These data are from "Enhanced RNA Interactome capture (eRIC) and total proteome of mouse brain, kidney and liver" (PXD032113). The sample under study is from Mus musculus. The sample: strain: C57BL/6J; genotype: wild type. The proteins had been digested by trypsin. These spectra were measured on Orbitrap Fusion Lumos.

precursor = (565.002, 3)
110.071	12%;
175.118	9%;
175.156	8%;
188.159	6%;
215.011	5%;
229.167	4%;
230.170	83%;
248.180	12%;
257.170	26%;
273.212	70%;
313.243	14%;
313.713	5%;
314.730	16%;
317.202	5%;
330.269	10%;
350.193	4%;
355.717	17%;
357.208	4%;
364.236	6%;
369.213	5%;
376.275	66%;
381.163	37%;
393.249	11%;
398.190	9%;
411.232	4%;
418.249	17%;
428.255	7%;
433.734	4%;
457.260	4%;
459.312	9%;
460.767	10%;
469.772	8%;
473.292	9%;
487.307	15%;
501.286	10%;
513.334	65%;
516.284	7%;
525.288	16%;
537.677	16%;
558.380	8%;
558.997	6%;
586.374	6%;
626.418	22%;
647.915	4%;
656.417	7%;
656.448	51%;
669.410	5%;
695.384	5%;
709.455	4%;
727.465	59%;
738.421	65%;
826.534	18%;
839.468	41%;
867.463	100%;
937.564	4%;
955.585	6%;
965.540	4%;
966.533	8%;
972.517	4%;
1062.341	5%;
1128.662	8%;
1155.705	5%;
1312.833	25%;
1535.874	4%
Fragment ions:
- immonium H, 110.07
- cleaved tag, 230.17
- y(2)^2, 257.17
- y(3)^2, 313.71
- y(4)^2, 364.24
- y(1), 376.28
- b(1), 381.16
- int K(tmt)E-CO, 459.31
- int K(tmt)E, 487.31
- y(2), 513.33
- b(5)-H2O^2, 525.29
- precursor-H2O^3, 559.00
- int K(tmt)EV, 586.37
- y(3), 626.42
- y(7)-H2O^2, 647.92
- y(4)-H2O, 709.46
- y(4), 727.47
- b(2), 738.42
- y(5), 826.53
- a(3), 839.47
- b(3), 867.46
- y(6)-H2O, 937.56
- y(6), 955.59
- b(4), 966.53
- y(7), 1312.83
Top hit: (tmt)-C(triox)K(tmt)EVTLHK(tmt)
Chance of being right: 90%
Formula: C65[13C]12H132N15[15N]3O21S | Calculated monoisotopic mass: 1691.9849 Da | Backbone bonds with an ion: 7 of 7 | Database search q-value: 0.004 | From protein: Regulator of nonsense transcripts 1 (Upf1, Q9EPU0) | Residues: 160-167 | Stretches of unproven order: none